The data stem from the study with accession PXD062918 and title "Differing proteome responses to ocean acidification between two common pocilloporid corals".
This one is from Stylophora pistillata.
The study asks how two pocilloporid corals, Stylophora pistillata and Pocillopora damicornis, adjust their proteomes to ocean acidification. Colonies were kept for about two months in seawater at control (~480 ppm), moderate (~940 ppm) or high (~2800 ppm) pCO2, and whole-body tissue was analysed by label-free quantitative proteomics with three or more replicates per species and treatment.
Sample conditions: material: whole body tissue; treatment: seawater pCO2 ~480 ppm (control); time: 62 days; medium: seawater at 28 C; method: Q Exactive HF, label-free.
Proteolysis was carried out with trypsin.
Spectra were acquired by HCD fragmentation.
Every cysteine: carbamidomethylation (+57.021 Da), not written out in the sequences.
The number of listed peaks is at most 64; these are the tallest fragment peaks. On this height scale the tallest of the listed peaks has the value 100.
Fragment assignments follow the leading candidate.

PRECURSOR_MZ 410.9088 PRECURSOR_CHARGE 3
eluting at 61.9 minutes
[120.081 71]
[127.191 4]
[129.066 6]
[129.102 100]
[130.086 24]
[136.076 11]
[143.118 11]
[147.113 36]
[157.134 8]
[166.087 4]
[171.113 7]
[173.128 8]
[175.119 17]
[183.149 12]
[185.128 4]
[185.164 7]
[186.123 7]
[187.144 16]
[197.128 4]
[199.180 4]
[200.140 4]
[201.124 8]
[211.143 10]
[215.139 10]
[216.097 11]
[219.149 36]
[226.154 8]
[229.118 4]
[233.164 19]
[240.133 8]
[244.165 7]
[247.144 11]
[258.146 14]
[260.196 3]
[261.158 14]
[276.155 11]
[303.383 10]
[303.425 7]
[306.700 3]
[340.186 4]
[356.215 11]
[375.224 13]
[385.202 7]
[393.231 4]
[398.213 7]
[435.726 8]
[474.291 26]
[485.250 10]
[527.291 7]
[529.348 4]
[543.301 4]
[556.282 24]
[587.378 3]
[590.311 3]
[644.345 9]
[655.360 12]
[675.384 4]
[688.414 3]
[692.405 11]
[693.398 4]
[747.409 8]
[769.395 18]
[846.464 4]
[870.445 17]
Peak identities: 147.113 y1 +K | 276.155 y2 +E | 375.224 y3 +V | 474.291 y4 +V | 587.378 y5 +L | 688.414 y6 +T | 226.154 b2 +KP | 543.301 b5 +LGM(ox) | 644.345 b6 +T | 129.102 y1-H2O | 130.086 y1-NH3 | 258.146 y2-H2O
Peptide call: KPLGM(ox)TLVVEK
Certainty: 0.99
Molecular formula: C55H99N13O16S
Monoisotopic mass: 1229.7053 Da
Mass error: -0.6 ppm
From protein: MAGUK p55 subfamily member 6 (Mpp6, A0A2B4S5T9)
Position in protein: 154-164
Order not shown by the fragments: K1-P2, L3-M5